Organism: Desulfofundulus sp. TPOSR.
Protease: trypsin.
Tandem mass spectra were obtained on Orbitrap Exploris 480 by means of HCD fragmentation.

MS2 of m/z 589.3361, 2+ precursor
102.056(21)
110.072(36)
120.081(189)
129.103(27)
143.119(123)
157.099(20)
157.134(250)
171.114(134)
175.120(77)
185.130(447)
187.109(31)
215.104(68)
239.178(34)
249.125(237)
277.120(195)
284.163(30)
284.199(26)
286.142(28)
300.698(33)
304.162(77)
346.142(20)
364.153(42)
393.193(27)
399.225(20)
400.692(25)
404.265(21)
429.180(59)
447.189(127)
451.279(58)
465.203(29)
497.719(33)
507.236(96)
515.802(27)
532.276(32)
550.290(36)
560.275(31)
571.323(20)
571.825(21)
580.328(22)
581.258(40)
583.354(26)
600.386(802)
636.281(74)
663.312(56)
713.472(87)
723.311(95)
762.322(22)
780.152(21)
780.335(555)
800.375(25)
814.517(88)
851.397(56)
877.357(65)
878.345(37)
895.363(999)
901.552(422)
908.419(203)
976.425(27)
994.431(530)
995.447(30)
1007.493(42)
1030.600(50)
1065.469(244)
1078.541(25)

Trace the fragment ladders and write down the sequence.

Neutral precursor mass: 1176.658 Da, from m/z 589.3361 at charge 2+.

From the C-terminus, the y series, with water plus one proton (19.018) as its origin:
y1 175.120: +156.102 = R
y3 404.265: +229.145 = possibly K + T
y5 600.386: +196.121 = possibly P + V
y6 713.472: +113.086 = L/I
y7 814.517: +101.045 = T
y8 901.552: +87.035 = S
y9 1030.600: +129.048 = E
Last y -> MH+ (whole peptide): 147.06 = F

From the N-terminus, the b series, with one proton (1.007) as its origin:
b2 277.120: +276.113 = possibly E + F
b3 364.153: +87.033 = S
b4 465.203: +101.050 = T

What the steps support is FESTL[196.121][229.145]R; they leave the rest open. Leu and Ile weigh the same, so both are written L.

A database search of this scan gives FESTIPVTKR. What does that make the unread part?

The gap of 196.121 is PV, calculated 196.121.
The gap of 229.145 is TK, calculated 229.143.
Its calculated mass is 1176.650 Da, and the precursor gives 1176.658.

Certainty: 0.99
Ions assigned: 102.056 -> immonium E, 120.081 -> immonium F, 175.120 -> y1, 249.125 -> a2, 277.120 -> b2, 300.698 -> y5++, 346.142 -> b3-H2O, 364.153 -> b3, 399.225 -> int STIP, 404.265 -> y3, 447.189 -> b4-H2O, 451.279 -> y8++, 465.203 -> b4, 515.802 -> y9++, 560.275 -> b5-H2O, 580.328 -> prec-H2O++, 583.354 -> y5-NH3, 600.386 -> y5, 713.472 -> y6, 814.517 -> y7, 901.552 -> y8, 1030.600 -> y9